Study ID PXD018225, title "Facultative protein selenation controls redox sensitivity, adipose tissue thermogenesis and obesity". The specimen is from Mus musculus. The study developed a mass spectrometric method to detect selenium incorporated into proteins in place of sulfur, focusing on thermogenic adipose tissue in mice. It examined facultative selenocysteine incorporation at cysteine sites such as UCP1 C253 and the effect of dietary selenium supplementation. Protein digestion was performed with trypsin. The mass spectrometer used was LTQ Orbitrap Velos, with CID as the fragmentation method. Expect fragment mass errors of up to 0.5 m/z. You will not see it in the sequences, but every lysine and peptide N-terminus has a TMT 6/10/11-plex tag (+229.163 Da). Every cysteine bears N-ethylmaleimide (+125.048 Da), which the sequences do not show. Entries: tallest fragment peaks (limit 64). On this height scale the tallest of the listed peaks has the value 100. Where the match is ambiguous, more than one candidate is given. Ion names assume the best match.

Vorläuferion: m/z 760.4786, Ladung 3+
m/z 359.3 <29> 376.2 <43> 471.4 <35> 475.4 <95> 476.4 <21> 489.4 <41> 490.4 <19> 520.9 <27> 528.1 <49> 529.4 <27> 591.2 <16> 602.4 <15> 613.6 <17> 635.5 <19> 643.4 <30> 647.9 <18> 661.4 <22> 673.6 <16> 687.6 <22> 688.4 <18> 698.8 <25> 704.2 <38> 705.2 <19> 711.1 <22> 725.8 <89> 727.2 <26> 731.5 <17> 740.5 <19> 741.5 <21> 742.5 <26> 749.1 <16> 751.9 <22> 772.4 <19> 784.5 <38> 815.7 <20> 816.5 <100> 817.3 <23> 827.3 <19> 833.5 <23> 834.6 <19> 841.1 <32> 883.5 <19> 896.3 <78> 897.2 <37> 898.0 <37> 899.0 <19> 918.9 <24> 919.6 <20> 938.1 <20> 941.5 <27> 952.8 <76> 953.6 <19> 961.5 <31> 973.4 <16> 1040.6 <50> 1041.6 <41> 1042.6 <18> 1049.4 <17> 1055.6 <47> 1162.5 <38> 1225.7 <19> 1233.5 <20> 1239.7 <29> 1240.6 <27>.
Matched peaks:
- 725.8: b14^2
- 896.3: b17^2
- 952.8: b18^2
- 1040.6: y7
- 528.1: b10^2
- 376.2: y1
- 1041.6: y7 13C
- 489.4: y2
- 471.4: b9^2 or a3
- 1239.7: b12
- 941.5: b9
- 520.9: y7^2
- 1240.6: b12 13C
- 727.2: y12^2
- 740.5: b6
- 1225.7: y9
- 613.6: y9^2
- 602.4: y3
Sequences that fit: {"VAVLGASGGIGQPLS(+27.99)LLLK": "high, 85%"}
Monoisotopic mass: 2278.4030 Da; Intensity explained: 36%; Backbone bonds with an ion: 9 of 18; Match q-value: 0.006; Source protein: Malate dehydrogenase, mitochondrial (Mdh2, P08249); Observed mass: 2278.414 Da; Order not shown by the fragments: V1-A6, G11-Q12, P13-L14, S15-L16